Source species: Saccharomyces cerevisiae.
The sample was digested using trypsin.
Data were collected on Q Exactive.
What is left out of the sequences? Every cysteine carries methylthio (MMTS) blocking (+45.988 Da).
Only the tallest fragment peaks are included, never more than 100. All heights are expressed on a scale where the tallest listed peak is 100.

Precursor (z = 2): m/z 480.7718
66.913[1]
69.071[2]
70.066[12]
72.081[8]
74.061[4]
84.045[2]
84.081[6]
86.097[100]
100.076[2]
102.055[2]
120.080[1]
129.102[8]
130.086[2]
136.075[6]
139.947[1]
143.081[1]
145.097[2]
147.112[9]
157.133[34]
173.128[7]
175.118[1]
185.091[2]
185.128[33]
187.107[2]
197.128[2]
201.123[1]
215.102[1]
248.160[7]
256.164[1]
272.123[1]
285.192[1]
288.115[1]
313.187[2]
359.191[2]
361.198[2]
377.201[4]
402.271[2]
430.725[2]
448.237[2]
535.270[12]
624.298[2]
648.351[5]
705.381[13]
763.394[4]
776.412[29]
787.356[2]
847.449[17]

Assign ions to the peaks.
147.112: y1, 248.160: y2, 377.201: y3, 448.237: y4, 535.270: y5, 648.351: y6, 705.381: y7, 776.412: y8, 847.449: y9, 185.128: b2, 256.164: b3, 313.187: b4, 129.102: y1-18, 130.086: y1-17, 359.191: y3-18, 157.133: a2, 285.192: a4, 143.081: int AA, 173.128: int LS-28, 201.123: int LS, 74.061: Imm-T, 84.045: Imm-E-18, 84.081: Imm-K-17, 86.097: Imm-L/I, 102.055: Imm-E

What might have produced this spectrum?
IAAGLSAETK
Certainty: 99%

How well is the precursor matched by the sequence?
Calculated m/z 480.7717 implies an error of +0.3 ppm.

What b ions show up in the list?
b2, b3 and b4.